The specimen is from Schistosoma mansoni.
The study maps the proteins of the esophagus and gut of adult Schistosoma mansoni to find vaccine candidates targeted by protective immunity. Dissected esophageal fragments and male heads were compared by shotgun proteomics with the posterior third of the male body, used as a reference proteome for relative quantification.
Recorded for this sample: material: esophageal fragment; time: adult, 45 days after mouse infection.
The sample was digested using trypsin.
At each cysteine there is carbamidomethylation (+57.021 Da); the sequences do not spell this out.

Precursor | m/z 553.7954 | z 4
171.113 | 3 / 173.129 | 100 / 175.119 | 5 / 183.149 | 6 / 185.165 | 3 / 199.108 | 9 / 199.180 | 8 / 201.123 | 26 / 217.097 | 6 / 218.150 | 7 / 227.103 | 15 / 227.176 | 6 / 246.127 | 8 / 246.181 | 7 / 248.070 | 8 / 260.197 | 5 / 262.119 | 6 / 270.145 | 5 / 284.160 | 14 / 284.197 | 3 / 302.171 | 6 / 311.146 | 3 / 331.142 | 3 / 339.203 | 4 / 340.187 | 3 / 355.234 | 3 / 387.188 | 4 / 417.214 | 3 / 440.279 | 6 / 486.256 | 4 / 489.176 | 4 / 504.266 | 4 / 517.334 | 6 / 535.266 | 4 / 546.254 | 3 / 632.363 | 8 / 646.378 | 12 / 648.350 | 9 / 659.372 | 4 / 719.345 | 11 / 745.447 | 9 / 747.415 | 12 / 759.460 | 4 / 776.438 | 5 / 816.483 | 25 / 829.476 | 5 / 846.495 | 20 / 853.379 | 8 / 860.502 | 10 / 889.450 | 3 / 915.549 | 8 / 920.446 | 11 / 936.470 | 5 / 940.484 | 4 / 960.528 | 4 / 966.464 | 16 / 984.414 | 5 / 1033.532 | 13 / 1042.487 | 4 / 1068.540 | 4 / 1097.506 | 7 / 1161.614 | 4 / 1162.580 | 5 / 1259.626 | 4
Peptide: TVIGSGHQASIDMVALKEEVK
Certainty: 90%
PTMs: none; Molecular formula: C95H162N26O32S; Bonds covered: 9 of 20; Protein: Putative cortactin (A0A3Q0KVC0); Taxon: Schistosoma mansoni; Precursor neutral mass: 2211.152 Da; Order not shown by the fragments: T1-V2, I3-I11, D12-M13
Peak labels: 173.129: a2; 201.123: b2; 816.483: y7; 1033.532: b20^2; 745.447: y6; 632.363: y5; 915.549: y8; 246.181: y2; 504.266: y4; 486.256: y4-18; 1161.614: y10; 387.188: int(KEE); 284.197: int(VAL); 171.113: int(IG); 417.214: b9-18^2